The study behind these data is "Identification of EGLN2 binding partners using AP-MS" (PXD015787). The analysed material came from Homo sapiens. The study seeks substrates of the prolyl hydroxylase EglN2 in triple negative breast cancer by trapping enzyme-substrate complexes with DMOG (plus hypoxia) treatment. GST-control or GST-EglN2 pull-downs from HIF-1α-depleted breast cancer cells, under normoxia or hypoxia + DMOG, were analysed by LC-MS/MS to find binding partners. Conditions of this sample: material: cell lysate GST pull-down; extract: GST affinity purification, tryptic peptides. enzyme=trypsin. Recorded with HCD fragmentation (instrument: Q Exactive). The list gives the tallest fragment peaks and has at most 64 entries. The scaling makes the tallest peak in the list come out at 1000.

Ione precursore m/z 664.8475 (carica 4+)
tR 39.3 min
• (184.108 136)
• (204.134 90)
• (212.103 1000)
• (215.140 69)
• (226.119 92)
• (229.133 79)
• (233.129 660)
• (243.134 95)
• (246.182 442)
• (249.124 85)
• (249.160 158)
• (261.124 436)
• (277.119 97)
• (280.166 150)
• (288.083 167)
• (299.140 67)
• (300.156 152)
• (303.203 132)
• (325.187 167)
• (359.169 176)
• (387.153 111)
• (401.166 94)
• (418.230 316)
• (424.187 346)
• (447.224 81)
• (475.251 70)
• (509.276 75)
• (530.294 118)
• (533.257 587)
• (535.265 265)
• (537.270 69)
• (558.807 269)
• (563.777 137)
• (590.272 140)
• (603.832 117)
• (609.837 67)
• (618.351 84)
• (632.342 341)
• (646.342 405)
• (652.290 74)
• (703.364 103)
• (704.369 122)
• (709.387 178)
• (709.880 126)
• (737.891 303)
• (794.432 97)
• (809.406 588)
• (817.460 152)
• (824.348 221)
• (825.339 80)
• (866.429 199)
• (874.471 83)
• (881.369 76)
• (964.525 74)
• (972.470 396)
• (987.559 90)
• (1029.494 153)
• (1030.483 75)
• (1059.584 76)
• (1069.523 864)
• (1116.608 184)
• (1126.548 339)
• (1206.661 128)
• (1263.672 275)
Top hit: NKK(cam)FELGLEFPNLPYYIDGDVK
Confidence in the match: 40%
Competing matches: NKKFE(cam)LGLEFPNLPYYIDGDVK (15%); NK(cam)KFELGLEFPNLPYYIDGDVK (10%); (cam)-NKKFELGLEFPNLPYYIDGDVK (5%)
Peak identities (top candidate): 212.103: int PN, 1069.523: y9, 233.129: int PY-28, 809.406: y7, 533.257: y5, 246.182: y2, 261.124: int PY, 646.342: y6, 972.470: y8, 424.187: int PYY, 632.342: b10^2, 418.230: y4, 737.891: b12^2, 1263.672: b10, 558.807: b9^2, 535.265: y9^2, 1116.608: b9, 359.169: int FPN, 288.083: int DGD, 325.187: int PNL, 817.460: b6, 300.156: int ELG, 184.108: int PN-28, 704.369: b5, 387.153: int DGDV, 277.119: int FE, 794.432: b13^2, 243.134: int EL, 401.166: int IDGD, 226.119: b2-17, 987.559: b8, 249.124: int FE-28, 447.224: int FELG, 537.270: int LPYY, 215.140: int EL-28